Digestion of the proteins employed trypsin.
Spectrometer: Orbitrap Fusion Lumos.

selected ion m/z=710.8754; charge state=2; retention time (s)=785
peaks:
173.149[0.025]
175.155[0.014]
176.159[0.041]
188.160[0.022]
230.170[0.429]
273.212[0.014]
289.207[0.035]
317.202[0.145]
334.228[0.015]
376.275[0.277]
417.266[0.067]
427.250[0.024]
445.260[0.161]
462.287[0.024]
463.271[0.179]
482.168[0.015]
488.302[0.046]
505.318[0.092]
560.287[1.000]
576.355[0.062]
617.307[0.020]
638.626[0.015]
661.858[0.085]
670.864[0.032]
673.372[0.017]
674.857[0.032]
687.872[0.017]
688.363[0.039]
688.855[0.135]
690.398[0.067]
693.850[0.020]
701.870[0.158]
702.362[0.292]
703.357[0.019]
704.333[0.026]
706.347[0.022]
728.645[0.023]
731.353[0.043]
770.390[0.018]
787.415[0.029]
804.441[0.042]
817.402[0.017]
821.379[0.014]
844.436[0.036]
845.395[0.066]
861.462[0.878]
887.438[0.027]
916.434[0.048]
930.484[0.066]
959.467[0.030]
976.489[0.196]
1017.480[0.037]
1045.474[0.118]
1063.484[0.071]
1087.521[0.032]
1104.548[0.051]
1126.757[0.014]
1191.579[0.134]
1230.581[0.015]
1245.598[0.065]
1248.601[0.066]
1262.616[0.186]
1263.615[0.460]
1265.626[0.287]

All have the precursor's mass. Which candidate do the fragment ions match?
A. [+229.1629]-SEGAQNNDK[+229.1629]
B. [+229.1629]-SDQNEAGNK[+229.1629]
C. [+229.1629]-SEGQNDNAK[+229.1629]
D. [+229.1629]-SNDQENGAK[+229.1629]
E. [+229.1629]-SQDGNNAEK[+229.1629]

E

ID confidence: very strong
Identified fragments:
* 376.275 = y1 +K[+229.1629]
* 505.318 = y2 +E
* 576.355 = y3 +A
* 690.398 = y4 +N
* 804.441 = y5 +N
* 861.462 = y6 +G
* 976.489 = y7 +D
* 1104.548 = y8 +Q
* 317.202 = b1 +[+229.1629]-S
* 445.260 = b2 +Q
* 560.287 = b3 +D
* 617.307 = b4 +G
* 731.353 = b5 +N
* 845.395 = b6 +N
* 916.434 = b7 +A
* 1045.474 = b8 +E
* 673.372 = y4-NH3
* 787.415 = y5-NH3
* 844.436 = y6-NH3
* 959.467 = y7-NH3
* 1087.521 = y8-NH3
* 427.250 = b2-H2O
* 289.207 = a1
* 417.266 = a2
* 703.357 = a5
* 817.402 = a6
* 1017.480 = a8
* 701.870 = prec-H2O^2
* 702.362 = prec-NH3^2
* 230.170 = cleaved tag